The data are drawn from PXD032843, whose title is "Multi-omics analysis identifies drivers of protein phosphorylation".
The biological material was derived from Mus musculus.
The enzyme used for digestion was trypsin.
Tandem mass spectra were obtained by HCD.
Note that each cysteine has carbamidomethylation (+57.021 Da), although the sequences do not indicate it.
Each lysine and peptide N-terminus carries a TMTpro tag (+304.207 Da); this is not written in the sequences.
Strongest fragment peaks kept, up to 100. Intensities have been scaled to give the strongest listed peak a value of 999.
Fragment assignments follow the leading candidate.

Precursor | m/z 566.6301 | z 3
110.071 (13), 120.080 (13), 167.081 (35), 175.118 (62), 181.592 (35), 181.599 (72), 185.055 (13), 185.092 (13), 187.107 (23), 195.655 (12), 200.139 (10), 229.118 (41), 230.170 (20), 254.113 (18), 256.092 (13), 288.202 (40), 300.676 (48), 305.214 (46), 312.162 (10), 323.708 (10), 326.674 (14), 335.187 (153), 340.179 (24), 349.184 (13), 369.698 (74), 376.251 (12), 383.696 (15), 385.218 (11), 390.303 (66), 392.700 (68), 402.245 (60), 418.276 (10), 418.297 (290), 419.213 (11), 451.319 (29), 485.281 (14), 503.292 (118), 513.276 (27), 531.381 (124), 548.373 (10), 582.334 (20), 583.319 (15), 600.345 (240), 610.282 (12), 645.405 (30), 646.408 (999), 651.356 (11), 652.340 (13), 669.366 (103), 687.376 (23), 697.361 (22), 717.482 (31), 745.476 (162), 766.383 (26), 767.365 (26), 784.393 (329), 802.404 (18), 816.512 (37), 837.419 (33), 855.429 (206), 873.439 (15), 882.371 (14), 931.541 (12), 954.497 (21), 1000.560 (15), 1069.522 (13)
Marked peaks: y_1 (175.118); int(LD) (229.118); y_2 (288.202); y_5++ (300.676); tag ion (305.214); y_6-H3PO4++ (335.187); y_3-NH3 (385.218); a_1 (390.303); y_7-H3PO4++ (392.700); y_3 (402.245); b_1 (418.297); y_4-H2O (485.281); y_4 (503.292); b_2 (531.381); y_5-H2O (582.334); y_5-NH3 (583.319); y_5 (600.345); b_3 (646.408); y_6-H3PO4 (669.366); a_4 (717.482); b_4 (745.476); y_7-H3PO4 (784.393); b_5 (816.512); y_8-H3PO4 (855.429); y_7 (882.371); b_6 (931.541); y_9-H3PO4 (954.497); b_7-H3PO4 (1000.560); y_10-H3PO4 (1069.522)
Shortlist: {"ILDVADS[+79.9663]PTNLR": 0.99}
Mods: phosphorylation on S7; Calculated mass: 1696.8722 Da; Explained intensity: 81%; Backbone bonds with an ion: 11 of 11; Protein match: Xin actin-binding repeat-containing protein 2 (Xirp2, Q4U4S6); Protein positions: 3200-3211; Observed mass: 1696.868 Da; Specificity: one end was not made by the enzyme; Order taken from the database: none